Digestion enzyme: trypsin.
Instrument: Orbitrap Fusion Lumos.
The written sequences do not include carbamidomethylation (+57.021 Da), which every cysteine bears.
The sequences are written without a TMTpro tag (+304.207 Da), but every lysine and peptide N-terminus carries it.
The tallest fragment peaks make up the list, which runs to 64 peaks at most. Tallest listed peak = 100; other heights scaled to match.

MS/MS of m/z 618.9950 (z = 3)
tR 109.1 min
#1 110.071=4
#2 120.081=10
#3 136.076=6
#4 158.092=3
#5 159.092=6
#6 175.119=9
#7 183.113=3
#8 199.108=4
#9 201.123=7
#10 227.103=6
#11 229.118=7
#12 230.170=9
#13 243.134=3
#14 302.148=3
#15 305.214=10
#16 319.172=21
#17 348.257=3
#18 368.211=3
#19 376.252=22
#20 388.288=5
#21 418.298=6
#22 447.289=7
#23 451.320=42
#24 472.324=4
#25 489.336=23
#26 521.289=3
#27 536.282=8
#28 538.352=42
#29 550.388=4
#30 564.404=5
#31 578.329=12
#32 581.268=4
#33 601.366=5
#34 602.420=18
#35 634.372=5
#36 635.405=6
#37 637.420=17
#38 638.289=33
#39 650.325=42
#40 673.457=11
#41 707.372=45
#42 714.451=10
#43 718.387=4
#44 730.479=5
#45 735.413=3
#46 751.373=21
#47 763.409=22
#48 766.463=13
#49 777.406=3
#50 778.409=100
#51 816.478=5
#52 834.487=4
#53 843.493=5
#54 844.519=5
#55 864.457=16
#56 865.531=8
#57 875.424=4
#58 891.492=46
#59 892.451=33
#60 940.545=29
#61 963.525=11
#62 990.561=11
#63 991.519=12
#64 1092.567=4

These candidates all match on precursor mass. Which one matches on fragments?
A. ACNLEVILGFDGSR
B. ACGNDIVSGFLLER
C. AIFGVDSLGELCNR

Select A (ACNLEVILGFDGSR).

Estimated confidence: almost certain, 99%
Matched peaks:
immonium F 120.081
y1-NH3 158.092
y1 175.119
y3-NH3 302.148
intact tag 305.214
y3 319.172
a1 348.257
b1 376.252
b2 536.282
y5 581.268
y6 638.289
b3 650.325
a4 735.413
y7 751.373
b4 763.409
y8 864.457
b5-NH3 875.424
b5 892.451
y9 963.525
b6 991.519
y10 1092.567